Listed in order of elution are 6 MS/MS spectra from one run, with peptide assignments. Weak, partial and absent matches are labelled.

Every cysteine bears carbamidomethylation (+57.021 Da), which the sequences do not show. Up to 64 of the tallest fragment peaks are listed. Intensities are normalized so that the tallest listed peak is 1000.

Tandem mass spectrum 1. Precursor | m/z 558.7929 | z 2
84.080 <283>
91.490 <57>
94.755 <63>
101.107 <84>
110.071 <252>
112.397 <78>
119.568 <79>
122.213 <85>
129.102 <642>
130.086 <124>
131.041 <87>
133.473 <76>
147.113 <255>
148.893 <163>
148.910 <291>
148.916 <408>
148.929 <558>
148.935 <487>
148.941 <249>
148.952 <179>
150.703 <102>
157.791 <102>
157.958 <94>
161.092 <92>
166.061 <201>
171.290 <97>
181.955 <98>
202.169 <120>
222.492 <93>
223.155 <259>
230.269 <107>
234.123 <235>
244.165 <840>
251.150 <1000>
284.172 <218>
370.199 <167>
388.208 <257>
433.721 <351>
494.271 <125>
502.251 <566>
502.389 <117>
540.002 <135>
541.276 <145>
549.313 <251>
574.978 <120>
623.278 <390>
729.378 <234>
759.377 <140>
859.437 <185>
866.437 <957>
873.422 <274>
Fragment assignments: y1 = 147.11; y2 = 244.17; y6 = 729.38; y7 = 866.44; y7^2 = 433.72; y8^2 = 502.25; b2 = 251.15; b3 = 388.21; b7 = 873.42; y1-H2O = 129.10; y1-NH3 = 130.09; b3-H2O = 370.20; a2 = 223.16; immonium K-NH3 = 84.08; immonium K = 101.11; immonium H = 110.07
ID: LHHQEVEPK
Match probability: 0.99
PTMs: none
Chemical formula: C49H77N15O15
Theoretical neutral mass: 1115.5724 Da
Measured neutral mass: 1115.571 Da

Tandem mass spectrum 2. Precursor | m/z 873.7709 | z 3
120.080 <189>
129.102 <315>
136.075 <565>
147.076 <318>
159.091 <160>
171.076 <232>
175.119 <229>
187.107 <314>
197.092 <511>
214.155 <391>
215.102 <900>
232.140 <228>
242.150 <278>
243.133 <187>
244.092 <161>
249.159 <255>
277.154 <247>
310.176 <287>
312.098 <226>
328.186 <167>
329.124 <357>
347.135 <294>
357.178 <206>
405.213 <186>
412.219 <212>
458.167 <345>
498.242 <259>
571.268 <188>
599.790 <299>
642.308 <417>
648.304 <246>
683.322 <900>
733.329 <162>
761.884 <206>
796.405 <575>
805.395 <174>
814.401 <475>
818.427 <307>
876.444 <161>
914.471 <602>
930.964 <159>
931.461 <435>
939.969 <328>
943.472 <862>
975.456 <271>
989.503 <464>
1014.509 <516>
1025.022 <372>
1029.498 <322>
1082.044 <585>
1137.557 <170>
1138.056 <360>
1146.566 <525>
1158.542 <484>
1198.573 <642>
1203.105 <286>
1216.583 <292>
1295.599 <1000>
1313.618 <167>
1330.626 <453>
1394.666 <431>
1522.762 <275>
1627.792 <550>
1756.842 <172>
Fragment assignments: y1 = 175.12; y8 = 914.47; y9 = 1029.50; y10 = 1158.54; y11 = 1295.60; y11^2 = 648.30; y12 = 1394.67; y13 = 1522.76; y13^2 = 761.88; y14^2 = 818.43; y16^2 = 939.97; y17^2 = 989.50; y18^2 = 1025.02; y19^2 = 1082.04; y20^2 = 1146.57; y21^2 = 1203.11; b2 = 215.10; b3 = 328.19; b5 = 571.27; b6 = 642.31; y16-H2O^2 = 930.96; y16-NH3^2 = 931.46; y20-H2O^2 = 1137.56; y20-NH3^2 = 1138.06; b2-H2O = 197.09; b3-H2O = 310.18; a2 = 187.11; internal-IE = 243.13; internal-EN = 244.09; internal-IEN = 357.18; immonium F = 120.08; immonium Y = 136.08
ID: (+26.02)-TSIENAVQDIKVHEDGTITFGYR
Match probability: 0.85
PTMs: an acetaldehyde adduct on the N-terminus
Theoretical neutral mass: 2618.2976 Da
Measured neutral mass: 2618.291 Da

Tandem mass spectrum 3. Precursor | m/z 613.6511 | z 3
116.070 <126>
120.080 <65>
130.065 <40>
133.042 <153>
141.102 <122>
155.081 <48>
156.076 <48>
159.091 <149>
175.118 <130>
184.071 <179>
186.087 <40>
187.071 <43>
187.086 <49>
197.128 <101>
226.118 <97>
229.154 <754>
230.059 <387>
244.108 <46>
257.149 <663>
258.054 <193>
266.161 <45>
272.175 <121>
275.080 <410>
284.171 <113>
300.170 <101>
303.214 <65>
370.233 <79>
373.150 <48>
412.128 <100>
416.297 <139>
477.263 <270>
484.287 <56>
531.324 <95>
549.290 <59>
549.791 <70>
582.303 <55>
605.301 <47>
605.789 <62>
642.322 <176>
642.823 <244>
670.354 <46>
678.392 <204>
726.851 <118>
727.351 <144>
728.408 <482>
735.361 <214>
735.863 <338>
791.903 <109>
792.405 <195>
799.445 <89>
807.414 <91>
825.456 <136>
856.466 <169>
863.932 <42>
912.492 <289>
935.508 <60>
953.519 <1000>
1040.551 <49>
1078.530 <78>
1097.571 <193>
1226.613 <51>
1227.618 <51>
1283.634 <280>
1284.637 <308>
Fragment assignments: y1 = 175.12; y2 = 303.21; y3 = 416.30; y4 = 531.32; y5 = 678.39; y6 = 825.46; y7 = 912.49; y8 = 1040.55; y9 = 1097.57; y9^2 = 549.29; y10 = 1226.61; y11 = 1283.63; y11^2 = 642.32; y12^2 = 735.36; y13^2 = 791.90; b2 = 257.15; b3 = 370.23; y10-NH3^2 = 605.30; y12-NH3^2 = 726.85; a2 = 229.15; internal-WGE = 373.15; immonium F = 120.08; immonium W = 159.09; y9^2 13C = 549.79; y11^2 13C = 642.82; y12-NH3^2 13C = 727.35; y12^2 13C = 735.86; y13^2 13C = 792.41; y10 13C = 1227.62; y11 13C = 1284.64
ID: IE(+14.02)LWGEGQSFFDIKR
Match probability: 0.90
PTMs: methylation on E2
Chemical formula: C86H127N21O24
Theoretical neutral mass: 1837.9363 Da
Measured neutral mass: 1837.931 Da

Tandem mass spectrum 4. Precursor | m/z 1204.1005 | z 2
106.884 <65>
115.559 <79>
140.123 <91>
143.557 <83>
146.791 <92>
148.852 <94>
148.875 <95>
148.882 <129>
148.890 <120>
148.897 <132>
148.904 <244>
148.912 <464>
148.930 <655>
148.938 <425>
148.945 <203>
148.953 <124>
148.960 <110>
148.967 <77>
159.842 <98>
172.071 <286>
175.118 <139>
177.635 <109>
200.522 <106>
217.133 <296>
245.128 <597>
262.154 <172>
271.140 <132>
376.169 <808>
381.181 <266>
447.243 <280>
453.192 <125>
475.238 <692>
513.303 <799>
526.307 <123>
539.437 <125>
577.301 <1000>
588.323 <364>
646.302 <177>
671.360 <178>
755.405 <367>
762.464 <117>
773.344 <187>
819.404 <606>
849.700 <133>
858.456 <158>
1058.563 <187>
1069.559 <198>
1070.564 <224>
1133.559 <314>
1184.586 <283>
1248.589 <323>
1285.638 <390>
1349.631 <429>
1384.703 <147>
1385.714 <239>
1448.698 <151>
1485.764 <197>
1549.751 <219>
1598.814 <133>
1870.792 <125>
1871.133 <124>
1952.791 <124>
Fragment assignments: y3 = 381.18; y5 = 577.30; y8 = 819.40; y11 = 1133.56; y12 = 1248.59; y13 = 1349.63; y14 = 1448.70; y15 = 1549.75; b2 = 172.07; b3 = 271.14; b6 = 646.30; b8 = 858.46; b10 = 1058.56; y5-CH4SO = 513.30; y8-CH4SO = 755.41; y11-CH4SO = 1069.56; y12-CH4SO = 1184.59; y13-CH4SO = 1285.64; y14-CH4SO = 1384.70; internal-PFM = 376.17; internal-VPFM = 475.24; internal-PFMVL = 588.32; y11-CH4SO 13C = 1070.56; y14-CH4SO 13C = 1385.71
ID: GNVPFMVLTVTN(+0.98)NTVGGQPVSM(+15.99)K
Match probability: 0.95
PTMs: deamidation on N12 and oxidation on M22
Chemical formula: C104H171N27O34S2
Theoretical neutral mass: 2406.1923 Da
Measured neutral mass: 2406.186 Da

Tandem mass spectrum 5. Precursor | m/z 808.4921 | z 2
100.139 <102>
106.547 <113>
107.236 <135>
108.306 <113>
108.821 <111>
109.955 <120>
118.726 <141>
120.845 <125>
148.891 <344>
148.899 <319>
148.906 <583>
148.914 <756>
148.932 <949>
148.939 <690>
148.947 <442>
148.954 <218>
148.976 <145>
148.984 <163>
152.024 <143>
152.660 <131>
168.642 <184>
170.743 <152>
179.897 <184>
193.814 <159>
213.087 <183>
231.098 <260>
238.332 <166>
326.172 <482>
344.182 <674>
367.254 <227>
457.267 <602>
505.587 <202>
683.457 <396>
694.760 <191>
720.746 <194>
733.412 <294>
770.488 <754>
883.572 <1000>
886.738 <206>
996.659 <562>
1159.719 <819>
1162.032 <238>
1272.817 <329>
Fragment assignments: y6 = 683.46; y7 = 770.49; y8 = 883.57; y9 = 996.66; y10 = 1159.72; b2 = 231.10; b3 = 344.18; b4 = 457.27; b6 = 733.41; b2-H2O = 213.09; b3-H2O = 326.17
ID: (+42.01)-STLLYLISGLLRPK
Match probability: 0.80
Measured neutral mass: 1614.970 Da

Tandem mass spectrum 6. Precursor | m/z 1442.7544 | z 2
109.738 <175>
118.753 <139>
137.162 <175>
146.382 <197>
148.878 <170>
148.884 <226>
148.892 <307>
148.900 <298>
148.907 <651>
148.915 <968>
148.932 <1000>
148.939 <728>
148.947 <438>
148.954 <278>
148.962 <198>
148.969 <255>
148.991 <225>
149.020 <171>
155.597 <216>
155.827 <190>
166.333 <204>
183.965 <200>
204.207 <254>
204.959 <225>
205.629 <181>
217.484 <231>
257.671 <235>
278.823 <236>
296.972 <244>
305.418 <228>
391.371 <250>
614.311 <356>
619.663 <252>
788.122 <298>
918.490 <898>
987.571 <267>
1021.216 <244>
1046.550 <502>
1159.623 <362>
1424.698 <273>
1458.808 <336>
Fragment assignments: y8 = 918.49; y9 = 1046.55; y10 = 1159.62; y12 = 1458.81; b6 = 614.31
ID: GISNELIPIEEETWLLQPIAVTMMR with an M+1 precursor
Match probability: 0.60
Measured neutral mass: 2883.494 Da (M+1 peak)

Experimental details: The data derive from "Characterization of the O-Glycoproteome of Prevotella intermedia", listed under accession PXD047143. Sample organism: Prevotella intermedia ATCC 25611 = DSM 20706. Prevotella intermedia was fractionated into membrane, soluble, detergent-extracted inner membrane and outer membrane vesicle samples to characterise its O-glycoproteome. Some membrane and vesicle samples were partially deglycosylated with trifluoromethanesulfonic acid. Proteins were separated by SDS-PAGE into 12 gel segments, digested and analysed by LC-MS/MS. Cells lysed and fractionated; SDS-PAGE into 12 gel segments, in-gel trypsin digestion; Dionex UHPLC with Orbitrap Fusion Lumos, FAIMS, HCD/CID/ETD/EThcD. Sample details: strain: ATCC 25611. The protease used was trypsin. Measurements were performed with Orbitrap Fusion Lumos as the instrument.